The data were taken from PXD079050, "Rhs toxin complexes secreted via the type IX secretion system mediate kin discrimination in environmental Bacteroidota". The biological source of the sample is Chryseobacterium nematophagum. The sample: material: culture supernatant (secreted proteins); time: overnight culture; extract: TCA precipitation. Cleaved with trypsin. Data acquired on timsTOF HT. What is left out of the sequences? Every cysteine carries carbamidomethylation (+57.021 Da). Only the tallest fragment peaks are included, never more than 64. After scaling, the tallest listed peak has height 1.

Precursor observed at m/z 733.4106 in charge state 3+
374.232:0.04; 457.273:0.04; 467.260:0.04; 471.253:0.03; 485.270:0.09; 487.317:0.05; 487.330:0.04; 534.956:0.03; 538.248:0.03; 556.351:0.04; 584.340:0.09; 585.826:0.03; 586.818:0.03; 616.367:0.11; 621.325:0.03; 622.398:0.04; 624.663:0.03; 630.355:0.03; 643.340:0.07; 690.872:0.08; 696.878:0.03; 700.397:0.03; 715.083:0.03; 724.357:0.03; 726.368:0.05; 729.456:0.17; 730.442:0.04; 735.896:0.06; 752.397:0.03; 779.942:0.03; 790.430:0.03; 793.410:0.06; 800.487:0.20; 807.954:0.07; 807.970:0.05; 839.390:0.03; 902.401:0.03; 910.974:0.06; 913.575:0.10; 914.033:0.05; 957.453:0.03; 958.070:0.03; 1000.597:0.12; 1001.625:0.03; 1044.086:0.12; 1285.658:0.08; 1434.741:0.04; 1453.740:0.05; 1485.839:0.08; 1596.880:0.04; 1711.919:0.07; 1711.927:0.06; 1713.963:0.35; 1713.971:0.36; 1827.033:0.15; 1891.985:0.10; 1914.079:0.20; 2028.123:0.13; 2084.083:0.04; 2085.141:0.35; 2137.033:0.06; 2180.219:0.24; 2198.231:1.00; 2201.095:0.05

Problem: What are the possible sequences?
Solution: IGNSLVEEDKLSLAIEILNK
Assignment confidence: 0.99

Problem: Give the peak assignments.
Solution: 487.33: y4; 616.37: y5 +E; 729.46: y6 +I; 800.49: y7 +A; 913.58: y8 +L; 1000.60: y9 +S; 1485.84: y13; 807.95: y14^2 +E; 1713.96: y15 +V; 1827.03: y16 +L; 914.03: y16^2; 1914.08: y17 +S; 2028.12: y18 +N; 2085.14: y19 +G; 485.27: b5; 584.34: b6 +V; 957.45: b9 +EED; 1285.66: b12 +KLS; 643.34: b12^2; 1711.92: b16; 1596.88: y14-18; 467.26: b5-18; 690.87: b13-18^2; 2198.23: precursor

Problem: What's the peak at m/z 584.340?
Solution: Identity of m/z 584.340: b6 - the first 6 residues (IGNSLV), charge 1+.

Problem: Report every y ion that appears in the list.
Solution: y4, y5, y6, y7, y8, y9, y13, y14, y15, y16, y17, y18 and y19.

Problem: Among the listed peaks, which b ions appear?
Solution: b5, b6, b9, b12 and b16.